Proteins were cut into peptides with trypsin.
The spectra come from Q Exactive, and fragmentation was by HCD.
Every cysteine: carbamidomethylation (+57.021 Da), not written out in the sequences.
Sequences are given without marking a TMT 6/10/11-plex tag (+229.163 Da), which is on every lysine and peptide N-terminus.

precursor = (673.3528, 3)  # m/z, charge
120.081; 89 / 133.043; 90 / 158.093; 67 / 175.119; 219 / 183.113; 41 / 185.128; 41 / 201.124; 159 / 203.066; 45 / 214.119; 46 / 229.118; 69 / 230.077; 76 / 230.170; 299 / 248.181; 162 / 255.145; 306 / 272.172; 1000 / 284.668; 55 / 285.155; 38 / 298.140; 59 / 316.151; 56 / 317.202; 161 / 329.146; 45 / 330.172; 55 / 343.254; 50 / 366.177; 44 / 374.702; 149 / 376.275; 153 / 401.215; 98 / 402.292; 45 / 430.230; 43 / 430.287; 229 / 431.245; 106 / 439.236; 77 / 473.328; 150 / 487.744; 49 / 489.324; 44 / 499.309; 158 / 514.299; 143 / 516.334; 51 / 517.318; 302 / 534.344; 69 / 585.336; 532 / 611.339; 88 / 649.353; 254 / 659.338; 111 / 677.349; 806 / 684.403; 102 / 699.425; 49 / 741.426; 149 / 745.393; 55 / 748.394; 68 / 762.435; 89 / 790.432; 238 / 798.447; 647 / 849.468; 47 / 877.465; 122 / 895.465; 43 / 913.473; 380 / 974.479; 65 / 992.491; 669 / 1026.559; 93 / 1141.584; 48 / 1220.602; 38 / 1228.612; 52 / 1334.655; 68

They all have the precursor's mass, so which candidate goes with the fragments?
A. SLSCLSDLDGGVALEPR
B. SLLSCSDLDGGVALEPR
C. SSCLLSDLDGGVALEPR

Pick A, SLSCLSDLDGGVALEPR. How many b and y ions match? 21 for A, 19 for B and 19 for C.

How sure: 0.99
Fragment ions: y1 = 175.12, y2 = 272.17, y3 = 401.22, y4 = 514.30, y5 = 585.34, y6 = 684.40, y7 = 741.43, y8 = 798.45, y9 = 913.47, y10 = 1026.56, y11 = 1141.58, y12 = 1228.61, b1 = 317.20, b2 = 430.29, b3 = 517.32, b4 = 677.35, b5 = 790.43, b6 = 877.47, b7 = 992.49, b9 = 1220.60, b11 = 1334.66, y1-NH3 = 158.09, y2-NH3 = 255.15, y9-H2O = 895.47, b3-H2O = 499.31, b4-H2O = 659.34, b7-H2O = 974.48, a2 = 402.29, a3 = 489.32, a4 = 649.35, a5 = 762.44, a6 = 849.47, LS-H2O internal = 183.11, AL internal = 185.13, LS internal = 201.12, SD internal = 203.07, GGV internal = 214.12, DL internal = 229.12, DGG internal = 230.08, GGVA internal = 285.16, LSD-H2O internal = 298.14, LSD internal = 316.15, DGGV internal = 329.15, imm. C(cam) = 133.04, intact tag = 230.17